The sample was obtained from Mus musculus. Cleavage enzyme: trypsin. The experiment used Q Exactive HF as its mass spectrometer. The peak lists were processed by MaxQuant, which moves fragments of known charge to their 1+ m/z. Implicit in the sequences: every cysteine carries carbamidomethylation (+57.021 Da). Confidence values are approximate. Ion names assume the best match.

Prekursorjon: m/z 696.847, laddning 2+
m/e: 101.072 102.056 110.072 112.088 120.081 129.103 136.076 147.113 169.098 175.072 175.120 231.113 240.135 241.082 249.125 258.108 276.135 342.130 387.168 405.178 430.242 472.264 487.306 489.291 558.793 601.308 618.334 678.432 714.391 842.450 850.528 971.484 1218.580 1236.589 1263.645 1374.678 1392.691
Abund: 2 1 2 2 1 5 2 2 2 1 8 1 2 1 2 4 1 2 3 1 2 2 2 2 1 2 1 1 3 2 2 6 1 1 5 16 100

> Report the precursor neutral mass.
The neutral mass is 1391.679 Da, from (m/z − 1.00728) × 2.

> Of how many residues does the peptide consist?
Residue count: 11.

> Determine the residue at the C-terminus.
R (arginine).

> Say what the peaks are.
y1+ +R 175.120 | y4+ +SAR 489.291 | y5+ +E 618.334 | y7++ +QL 430.242 | y9++ +QE 558.793 | y10+ +F 1263.645 | b3+ +EFQ 405.178 | b10+ 1218.580 | y4-NH3+ 472.264 | y5-NH3+ 601.308 | y6-NH3+ 714.391 | y7-NH3+ 842.450 | b3-H2O+ 387.168 | a1+ 102.056 | a2+ 249.125 | p+ 1392.691 | immonium Q 101.072 | immonium R-NH3 112.088 | immonium F 120.081

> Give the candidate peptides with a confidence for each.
{"EFQEQLESARR": "very high"}

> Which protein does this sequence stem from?
Methylcrotonoyl-CoA carboxylase subunit alpha, mitochondrial (Mccc1, Q99MR8), residues 219 to 229.

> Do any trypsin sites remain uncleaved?
1 skipped, after R10.